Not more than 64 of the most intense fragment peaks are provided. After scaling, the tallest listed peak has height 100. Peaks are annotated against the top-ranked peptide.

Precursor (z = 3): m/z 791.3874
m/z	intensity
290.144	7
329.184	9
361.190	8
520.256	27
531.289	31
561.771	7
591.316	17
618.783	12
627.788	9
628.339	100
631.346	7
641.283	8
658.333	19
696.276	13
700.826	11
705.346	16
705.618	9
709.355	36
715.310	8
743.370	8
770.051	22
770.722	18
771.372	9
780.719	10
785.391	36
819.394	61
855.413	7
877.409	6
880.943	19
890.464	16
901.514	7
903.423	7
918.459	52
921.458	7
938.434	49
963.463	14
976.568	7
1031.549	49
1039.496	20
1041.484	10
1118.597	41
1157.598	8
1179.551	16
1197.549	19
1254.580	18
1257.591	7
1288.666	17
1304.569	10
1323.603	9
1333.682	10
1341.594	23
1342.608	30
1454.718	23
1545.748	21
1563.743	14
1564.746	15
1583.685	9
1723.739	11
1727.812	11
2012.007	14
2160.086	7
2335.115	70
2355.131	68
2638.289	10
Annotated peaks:
290.144 y2
361.190 y3
531.289 y5
628.339 y6
938.434 y8
1039.496 y9
520.256 y9++
1197.549 y11
1254.580 y12
627.788 y12++
1341.594 y13
1454.718 y14
591.316 b5
705.346 b6
819.394 b7
918.459 b8
1031.549 b9
1118.597 b10
1333.682 b13
921.458 b17++
2012.007 b19
561.771 y10-H2O++
1179.551 y11-H2O
618.783 y12-H2O++
1323.603 y13-H2O
1157.598 b11-H2O
658.333 b13-H2O++
709.355 b14-NH3++
1563.743 b15-H2O
1564.746 b15-NH3
1727.812 b16-NH3
785.391 precursor-H2O+++
1342.608 y13 isotope
Possible sequences:
#1 KDLYANNVLSGGTTM[+15.9949]YPGIADR - 99%
Mods: oxidation on M15
Precursor mass error: -3.1 ppm
Measured neutral mass: 2371.140 Da

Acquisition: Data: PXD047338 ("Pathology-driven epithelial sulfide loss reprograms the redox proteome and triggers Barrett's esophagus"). Sampled organism(s): Homo sapiens. Sample conditions: material: esophageal biopsy. Digestion enzyme: trypsin. Data acquired on timsTOF Pro 2.